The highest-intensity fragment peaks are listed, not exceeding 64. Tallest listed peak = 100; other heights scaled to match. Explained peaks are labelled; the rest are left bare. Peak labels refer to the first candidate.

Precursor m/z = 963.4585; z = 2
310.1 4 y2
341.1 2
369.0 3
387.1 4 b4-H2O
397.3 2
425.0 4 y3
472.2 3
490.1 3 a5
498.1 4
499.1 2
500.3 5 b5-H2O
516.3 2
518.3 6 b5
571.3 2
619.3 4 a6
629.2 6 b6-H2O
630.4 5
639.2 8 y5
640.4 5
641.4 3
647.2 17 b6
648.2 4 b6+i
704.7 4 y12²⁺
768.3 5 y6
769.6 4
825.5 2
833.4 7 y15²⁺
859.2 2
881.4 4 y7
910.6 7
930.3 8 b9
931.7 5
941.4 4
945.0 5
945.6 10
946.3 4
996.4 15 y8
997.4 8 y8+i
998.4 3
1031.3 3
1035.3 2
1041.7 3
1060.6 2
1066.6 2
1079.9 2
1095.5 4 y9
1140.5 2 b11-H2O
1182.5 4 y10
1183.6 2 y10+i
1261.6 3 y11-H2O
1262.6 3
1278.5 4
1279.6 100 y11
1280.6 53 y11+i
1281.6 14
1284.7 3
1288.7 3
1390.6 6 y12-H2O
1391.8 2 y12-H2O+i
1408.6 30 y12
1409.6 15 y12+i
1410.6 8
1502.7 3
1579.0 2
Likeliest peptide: MESGIEPSVDLETLDER(+6) 0.99
Monoisotopic mass: 1924.9031 Da
Precursor mass error: -0.3 ppm
Explained intensity: 72%
Bond coverage: 11 of 16
Measured neutral mass: 1924.902 Da

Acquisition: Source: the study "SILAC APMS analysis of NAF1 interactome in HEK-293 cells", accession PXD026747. The sample is from Homo sapiens. SILAC (light/medium/heavy) GFP-Trap IP, SDS-PAGE, ten gel slices, in-gel trypsin digestion, nanoLC on LTQ Orbitrap Elite, CID in ion trap. Experimental condition: strain: Flp-In T-REx 293; material: cells; time: 3 h induction. For digestion, trypsin was used. The instrument in this experiment was LTQ Orbitrap Elite. Expect fragment mass errors of up to 0.5 m/z.